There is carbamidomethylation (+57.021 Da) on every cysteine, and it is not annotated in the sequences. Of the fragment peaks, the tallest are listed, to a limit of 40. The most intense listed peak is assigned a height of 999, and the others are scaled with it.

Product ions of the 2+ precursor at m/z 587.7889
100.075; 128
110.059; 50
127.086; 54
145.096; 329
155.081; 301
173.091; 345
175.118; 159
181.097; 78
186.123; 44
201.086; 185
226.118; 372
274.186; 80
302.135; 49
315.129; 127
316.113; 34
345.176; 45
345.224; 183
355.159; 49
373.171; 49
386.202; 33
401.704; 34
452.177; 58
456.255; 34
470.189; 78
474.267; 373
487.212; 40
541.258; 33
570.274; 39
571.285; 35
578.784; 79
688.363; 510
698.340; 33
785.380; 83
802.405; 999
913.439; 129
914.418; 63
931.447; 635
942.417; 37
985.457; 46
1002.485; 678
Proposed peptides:
#1 ATAENVDEAVR (secure)
PTMs: none; Elemental formula: C47H79N15O20; Monoisotopic mass: 1173.5626 Da; Precursor mass error: +0.6 ppm; Intensity explained: 91%; Backbone bonds with an ion: 8 of 10; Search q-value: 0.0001; Neutral mass: 1173.563 Da; Residues the ladder does not order: A1-T2, V6-D7
Labelled peaks:
* 145.10 = a2
* 155.08 = b2-H2O
* 173.09 = b2
* 175.12 = y1
* 201.09 = int(AE)
* 226.12 = b3-H2O
* 274.19 = y2
* 302.14 = int(TAE)
* 315.13 = int(AEN)
* 316.11 = int(DEA)
* 345.18 = a4
* 345.22 = y3
* 355.16 = b4-H2O
* 373.17 = b4
* 401.70 = y7++
* 456.26 = y4-H2O
* 470.19 = b5-NH3
* 474.27 = y4
* 487.21 = b5
* 571.29 = y5-H2O
* 578.78 = precursor-H2O++
* 688.36 = y6
* 785.38 = y7-NH3
* 802.41 = y7
* 913.44 = y8-H2O
* 914.42 = y8-NH3
* 931.45 = y8
* 985.46 = y9-NH3
* 1002.49 = y9

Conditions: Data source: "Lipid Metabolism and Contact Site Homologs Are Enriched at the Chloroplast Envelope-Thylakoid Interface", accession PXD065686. Derived from Lathyrus oleraceus. Proteolysis: trypsin. Note that the instrument was Orbitrap Eclipse.